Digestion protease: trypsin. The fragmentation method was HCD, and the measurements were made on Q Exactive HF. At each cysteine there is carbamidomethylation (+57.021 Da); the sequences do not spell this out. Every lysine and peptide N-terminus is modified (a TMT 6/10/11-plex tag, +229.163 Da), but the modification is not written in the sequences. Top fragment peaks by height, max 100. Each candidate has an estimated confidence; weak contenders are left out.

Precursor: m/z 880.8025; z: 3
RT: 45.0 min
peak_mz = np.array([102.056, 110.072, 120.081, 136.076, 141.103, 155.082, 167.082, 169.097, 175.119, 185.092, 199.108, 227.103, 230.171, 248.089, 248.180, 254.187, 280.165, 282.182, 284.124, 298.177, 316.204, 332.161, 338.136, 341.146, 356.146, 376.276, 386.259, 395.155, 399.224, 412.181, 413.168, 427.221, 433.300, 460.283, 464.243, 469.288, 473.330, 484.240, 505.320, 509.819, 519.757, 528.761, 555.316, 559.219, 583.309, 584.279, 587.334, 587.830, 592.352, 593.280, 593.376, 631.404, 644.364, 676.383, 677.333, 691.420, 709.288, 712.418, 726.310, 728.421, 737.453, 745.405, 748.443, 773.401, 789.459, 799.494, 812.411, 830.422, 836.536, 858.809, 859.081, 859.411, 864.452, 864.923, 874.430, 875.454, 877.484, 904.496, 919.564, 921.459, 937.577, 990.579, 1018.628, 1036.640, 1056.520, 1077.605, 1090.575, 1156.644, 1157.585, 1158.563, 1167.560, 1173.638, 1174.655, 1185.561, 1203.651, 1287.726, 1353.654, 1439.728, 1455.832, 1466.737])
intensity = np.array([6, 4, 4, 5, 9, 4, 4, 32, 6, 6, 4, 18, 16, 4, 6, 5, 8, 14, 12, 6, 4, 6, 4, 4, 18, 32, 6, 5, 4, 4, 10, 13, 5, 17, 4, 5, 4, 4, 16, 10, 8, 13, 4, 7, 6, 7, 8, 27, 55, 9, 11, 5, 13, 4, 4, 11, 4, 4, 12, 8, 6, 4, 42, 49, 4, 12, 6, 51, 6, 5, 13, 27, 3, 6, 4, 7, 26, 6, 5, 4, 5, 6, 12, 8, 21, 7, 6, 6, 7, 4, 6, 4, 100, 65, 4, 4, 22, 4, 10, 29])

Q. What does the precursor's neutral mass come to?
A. The expression (m/z − 1.00728) × 3 evaluates to 2639.386 Da.

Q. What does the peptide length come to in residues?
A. 23 amino acid residues.

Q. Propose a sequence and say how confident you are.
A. GVSGGGEGPEEPALPSLEGVSEK
Certainty: 99%

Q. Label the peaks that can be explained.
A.
ion	m/z
y1	376.28
y2	505.32
y3	592.35
y4	691.42
y5	748.44
y6	877.48
y7	990.58
y8	1077.61
y9	1174.66
y9²⁺	587.83
y10	1287.73
y12	1455.83
y12²⁺	728.42
b2	386.26
b5	587.33
b6	644.36
b7	773.40
b8	830.42
b10	1056.52
b11	1185.56
b13	1353.65
b14	1466.74
y9-H2O	1156.64
b8-H2O	812.41
b11-H2O	1167.56
a7	745.41
int. PA-CO	141.10
int. GP	155.08
int. PS-H2O	167.08
int. PA	169.10
int. PS	185.09
int. PE-CO	199.11
int. PE	227.10
int. LPS-H2O	280.17
int. PAL	282.18
int. EGP	284.12
int. LPS	298.18
int. PEE-H2O	338.14
int. GEGP	341.15
int. PEE	356.15
int. LEGV	399.22
int. EGPE	413.17
int. PSLE	427.22
int. PSLEG	484.24
int. PSLEGV	583.31
imm(E)	102.06
cleaved tag	230.17

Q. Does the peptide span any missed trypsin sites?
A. Missed cleavages: none.